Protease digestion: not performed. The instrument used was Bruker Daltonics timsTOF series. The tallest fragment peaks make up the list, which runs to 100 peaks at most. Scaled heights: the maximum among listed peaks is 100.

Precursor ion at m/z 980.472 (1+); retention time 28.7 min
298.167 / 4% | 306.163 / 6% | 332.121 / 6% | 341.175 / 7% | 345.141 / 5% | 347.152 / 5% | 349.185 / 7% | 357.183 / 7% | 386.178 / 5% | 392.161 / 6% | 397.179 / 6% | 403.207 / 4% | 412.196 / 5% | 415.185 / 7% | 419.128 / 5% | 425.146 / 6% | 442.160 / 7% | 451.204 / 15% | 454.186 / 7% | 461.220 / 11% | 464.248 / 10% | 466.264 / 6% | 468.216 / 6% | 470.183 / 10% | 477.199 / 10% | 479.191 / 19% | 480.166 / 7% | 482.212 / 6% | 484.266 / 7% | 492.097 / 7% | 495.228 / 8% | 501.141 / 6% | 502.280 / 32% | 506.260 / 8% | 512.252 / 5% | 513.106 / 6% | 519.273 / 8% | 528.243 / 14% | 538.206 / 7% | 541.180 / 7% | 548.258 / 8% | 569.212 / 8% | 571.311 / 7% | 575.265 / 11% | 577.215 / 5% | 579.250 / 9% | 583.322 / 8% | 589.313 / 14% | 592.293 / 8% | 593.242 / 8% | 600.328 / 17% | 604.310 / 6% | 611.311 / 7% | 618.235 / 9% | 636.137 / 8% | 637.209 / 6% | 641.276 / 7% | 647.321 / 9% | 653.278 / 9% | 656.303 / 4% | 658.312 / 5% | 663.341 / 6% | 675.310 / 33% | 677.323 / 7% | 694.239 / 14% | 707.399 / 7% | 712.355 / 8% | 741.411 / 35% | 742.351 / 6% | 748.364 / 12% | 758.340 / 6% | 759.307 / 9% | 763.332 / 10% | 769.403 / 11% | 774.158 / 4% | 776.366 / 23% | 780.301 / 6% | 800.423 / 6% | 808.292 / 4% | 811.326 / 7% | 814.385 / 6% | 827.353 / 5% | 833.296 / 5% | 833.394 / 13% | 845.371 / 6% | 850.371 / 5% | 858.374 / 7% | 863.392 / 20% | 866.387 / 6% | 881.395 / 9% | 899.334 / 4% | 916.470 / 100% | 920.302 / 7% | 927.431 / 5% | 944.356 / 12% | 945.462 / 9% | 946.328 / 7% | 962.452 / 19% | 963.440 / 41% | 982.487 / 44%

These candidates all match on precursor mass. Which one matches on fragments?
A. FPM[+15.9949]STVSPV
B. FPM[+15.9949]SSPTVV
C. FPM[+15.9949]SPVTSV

The answer is C. How many b and y ions match? 6 for A, 6 for B and 9 for C.

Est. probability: 0.95
Ions assigned:
306.163  y3
332.121  PM[+15.9949]S internal
392.161  b3
479.191  b4
484.266  y5-H2O
502.280  y5
512.252  b5-CH4SO
528.243  PM[+15.9949]SPV internal
571.311  y6-H2O
589.313  y6
611.311  b6-CH4SO
647.321  a6
675.310  b6
712.355  b7-CH4SO
748.364  a7
758.340  b7-H2O
769.403  y8-CH4SO
776.366  b7
833.394  y8
845.371  b8-H2O
863.392  b8
916.470  precursor-CH4SO
962.452  precursor-H2O
963.440  precursor-NH3